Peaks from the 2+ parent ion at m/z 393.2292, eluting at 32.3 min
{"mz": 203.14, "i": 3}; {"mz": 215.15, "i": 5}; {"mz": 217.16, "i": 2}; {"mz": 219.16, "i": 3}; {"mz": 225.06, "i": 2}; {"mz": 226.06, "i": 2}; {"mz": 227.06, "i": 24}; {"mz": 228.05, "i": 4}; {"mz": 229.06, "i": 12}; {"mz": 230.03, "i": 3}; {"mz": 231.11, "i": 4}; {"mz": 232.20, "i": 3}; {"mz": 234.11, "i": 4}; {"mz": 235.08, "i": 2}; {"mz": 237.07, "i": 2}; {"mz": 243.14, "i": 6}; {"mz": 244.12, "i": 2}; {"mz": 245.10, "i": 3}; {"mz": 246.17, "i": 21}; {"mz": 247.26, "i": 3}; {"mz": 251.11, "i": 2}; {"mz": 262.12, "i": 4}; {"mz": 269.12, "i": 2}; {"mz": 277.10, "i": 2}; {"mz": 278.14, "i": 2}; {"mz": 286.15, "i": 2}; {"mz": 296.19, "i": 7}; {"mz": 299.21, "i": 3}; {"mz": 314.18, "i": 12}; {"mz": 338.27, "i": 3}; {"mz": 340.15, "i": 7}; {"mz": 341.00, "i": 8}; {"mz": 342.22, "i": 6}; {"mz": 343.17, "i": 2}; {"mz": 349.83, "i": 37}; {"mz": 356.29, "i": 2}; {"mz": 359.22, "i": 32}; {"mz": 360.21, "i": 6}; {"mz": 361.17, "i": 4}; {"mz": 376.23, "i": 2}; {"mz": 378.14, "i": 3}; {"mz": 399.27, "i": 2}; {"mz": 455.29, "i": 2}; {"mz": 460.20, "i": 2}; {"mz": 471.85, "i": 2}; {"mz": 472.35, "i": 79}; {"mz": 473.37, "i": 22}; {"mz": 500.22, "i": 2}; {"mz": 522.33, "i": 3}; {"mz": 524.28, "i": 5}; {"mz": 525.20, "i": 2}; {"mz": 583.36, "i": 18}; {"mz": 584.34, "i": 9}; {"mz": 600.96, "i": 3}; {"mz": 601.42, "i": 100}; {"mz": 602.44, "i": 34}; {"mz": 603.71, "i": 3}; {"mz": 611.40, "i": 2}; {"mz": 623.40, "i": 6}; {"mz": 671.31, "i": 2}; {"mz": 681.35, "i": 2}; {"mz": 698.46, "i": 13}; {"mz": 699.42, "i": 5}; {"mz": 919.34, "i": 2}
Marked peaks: 246.17 is y2 +AR | 359.22 is y3 +I | 472.35 is y4 +L | 601.42 is y5 +E | 698.46 is y6 +P | 349.83 is y6++ | 314.18 is b3 +SPE | 611.40 is b6 +LIA | 229.06 is y2-NH3 | 455.29 is y4-NH3 | 296.19 is b3-H2O | 522.33 is b5-H2O | 286.15 is a3 | 583.36 is y5-H2O or a6 | 360.21 is y3 iso1 | 473.37 is y4 iso1 | 602.44 is y5 iso1 | 699.42 is y6 iso1
Putative IDs: {"SPELIAR": "99%"}
Modifications: none | Chemical formula: C34H60N10O11 | Monoisotopic mass: 784.4443 Da | Bonds covered: 6 of 6 | Observed mass: 784.444 Da | Cleavage: one end was not made by the enzyme

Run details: Derived from Arabidopsis thaliana. Sample details: genotype: DCS6 overexpression (YFP tag); treatment: immunoprecipitation bait DCS6 (YFP tag). The peptides come from proteins digested with trypsin. Setup: Orbitrap Fusion, HCD. MS2 resolution: low (0.5 m/z tolerance).